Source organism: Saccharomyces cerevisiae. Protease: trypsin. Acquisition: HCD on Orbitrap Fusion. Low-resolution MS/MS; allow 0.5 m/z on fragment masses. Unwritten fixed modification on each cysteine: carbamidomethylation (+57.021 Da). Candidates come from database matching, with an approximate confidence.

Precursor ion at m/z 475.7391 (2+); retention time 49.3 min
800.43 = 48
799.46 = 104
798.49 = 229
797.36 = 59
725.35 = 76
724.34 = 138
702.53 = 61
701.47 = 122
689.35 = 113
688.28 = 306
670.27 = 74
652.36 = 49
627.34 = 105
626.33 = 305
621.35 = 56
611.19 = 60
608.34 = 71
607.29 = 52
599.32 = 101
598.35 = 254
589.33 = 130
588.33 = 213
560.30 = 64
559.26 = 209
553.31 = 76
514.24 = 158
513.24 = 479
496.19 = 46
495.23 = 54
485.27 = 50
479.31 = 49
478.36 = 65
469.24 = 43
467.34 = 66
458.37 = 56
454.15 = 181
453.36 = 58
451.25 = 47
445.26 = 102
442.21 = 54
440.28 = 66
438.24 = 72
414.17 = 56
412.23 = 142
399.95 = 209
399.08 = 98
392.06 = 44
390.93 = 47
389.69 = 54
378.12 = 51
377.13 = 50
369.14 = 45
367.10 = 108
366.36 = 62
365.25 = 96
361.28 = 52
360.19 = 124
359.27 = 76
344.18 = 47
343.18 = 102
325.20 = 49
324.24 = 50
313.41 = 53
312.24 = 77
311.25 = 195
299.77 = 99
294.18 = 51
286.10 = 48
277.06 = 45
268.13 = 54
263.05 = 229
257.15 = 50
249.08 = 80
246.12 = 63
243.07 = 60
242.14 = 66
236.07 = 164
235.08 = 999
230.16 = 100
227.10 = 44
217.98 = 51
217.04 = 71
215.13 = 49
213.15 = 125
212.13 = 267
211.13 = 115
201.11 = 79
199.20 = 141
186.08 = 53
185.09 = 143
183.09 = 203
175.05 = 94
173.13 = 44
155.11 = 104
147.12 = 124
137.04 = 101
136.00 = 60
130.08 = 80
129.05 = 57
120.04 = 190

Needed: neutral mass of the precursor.
Applying (m/z − 1.00728) × 2 yields 949.464 Da.

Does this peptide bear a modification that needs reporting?
Yes, the peptide has a heavy SILAC label on K8.

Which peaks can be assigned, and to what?
ion	m/z
y1 +K[Label:13C(6)15N(2)]	155.11
y2 +G	212.13
y3 +V	311.25
y4 +T	412.23
y5 +F	559.26
y6 +E	688.28
b2 +DF	263.05
y1-H2O	137.04
y3-NH3	294.18
a2	235.08
F immonium	120.04
y5 isotope	560.30
y6 isotope	689.35

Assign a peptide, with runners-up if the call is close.
1. DFEFTVGK[Label:13C(6)15N(2)] [firm, 99%]

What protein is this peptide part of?
Fatty acid elongase 1 (ELO1, P39540), residues 49 to 56.